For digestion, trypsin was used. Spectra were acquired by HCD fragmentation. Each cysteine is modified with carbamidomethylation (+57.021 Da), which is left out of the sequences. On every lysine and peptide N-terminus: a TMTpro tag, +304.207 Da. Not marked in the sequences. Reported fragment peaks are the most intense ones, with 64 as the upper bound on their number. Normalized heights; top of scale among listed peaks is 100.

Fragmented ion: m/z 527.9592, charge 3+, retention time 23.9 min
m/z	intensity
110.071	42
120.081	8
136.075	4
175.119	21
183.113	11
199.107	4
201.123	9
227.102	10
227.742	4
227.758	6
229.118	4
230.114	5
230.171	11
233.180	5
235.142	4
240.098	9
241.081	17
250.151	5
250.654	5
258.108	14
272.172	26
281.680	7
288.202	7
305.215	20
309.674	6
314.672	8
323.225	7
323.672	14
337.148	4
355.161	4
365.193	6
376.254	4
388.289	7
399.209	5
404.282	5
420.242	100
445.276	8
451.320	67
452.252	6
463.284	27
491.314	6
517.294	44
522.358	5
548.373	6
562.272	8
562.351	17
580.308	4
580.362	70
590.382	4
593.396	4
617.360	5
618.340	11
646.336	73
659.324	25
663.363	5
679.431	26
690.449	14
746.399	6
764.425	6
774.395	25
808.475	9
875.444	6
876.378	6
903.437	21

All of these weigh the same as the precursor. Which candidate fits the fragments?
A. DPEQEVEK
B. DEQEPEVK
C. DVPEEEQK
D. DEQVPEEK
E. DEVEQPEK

Answer: A
Ion matches (b and y): 9 for A, 5 for B, 2 for C, 4 for D and 4 for E.

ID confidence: 99%
Ion assignments: 420.242: b(1), 646.336: b(3), 580.362: y(2), 451.320: y(1), 517.294: b(2), 679.431: y(3), 774.395: b(4), 903.437: b(5), 305.215: whole tag, 562.351: y(2)-18, 258.108: int(EQ), 618.340: a(3), 227.102: int(PE), 201.123: int(EV-28), 808.475: y(4), 240.098: int(EQ-18), 281.680: y(2)-18^2, 746.399: a(4), 875.444: a(5), 230.114: int(EQ-28), 355.161: int(PEQ), 337.148: int(PEQ-18), 199.107: int(PE-28), 229.118: int(EV)